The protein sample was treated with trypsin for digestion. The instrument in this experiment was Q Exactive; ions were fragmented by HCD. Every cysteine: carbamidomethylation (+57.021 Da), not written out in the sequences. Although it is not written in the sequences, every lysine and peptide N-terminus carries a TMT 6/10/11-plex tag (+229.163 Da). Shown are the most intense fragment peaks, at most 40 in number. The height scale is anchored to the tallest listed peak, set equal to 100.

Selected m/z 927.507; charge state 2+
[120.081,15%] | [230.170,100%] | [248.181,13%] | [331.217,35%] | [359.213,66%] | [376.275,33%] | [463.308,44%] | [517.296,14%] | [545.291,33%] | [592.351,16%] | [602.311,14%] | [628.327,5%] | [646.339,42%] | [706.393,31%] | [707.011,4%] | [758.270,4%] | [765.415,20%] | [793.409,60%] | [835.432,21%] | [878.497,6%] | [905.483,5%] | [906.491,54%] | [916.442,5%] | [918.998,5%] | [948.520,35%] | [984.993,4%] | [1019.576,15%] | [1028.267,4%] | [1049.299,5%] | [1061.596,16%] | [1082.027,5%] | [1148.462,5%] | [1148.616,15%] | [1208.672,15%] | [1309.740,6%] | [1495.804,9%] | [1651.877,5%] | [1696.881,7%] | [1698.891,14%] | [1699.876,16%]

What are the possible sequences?
EWTFIIENESK (secure, 99%)

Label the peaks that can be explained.
* 376.275 = y1
* 463.308 = y2
* 592.351 = y3
* 706.393 = y4
* 835.432 = y5
* 948.520 = y6
* 1061.596 = y7
* 1208.672 = y8
* 1495.804 = y10
* 359.213 = b1
* 545.291 = b2
* 646.339 = b3
* 793.409 = b4
* 906.491 = b5
* 1019.576 = b6
* 1148.616 = b7
* 628.327 = b3-H2O
* 331.217 = a1
* 517.296 = a2
* 765.415 = a4
* 878.497 = a5
* 918.998 = parent-NH3 2+
* 120.081 = imm F
* 230.170 = tag ion

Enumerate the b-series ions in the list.
b1, b2, b3, b4, b5, b6 and b7.

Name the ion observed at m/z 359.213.
Ion: b1. m/z: 359.213. Corresponds to the first residue (E), charge 1+.

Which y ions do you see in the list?
y1, y2, y3, y4, y5, y6, y7, y8 and y10.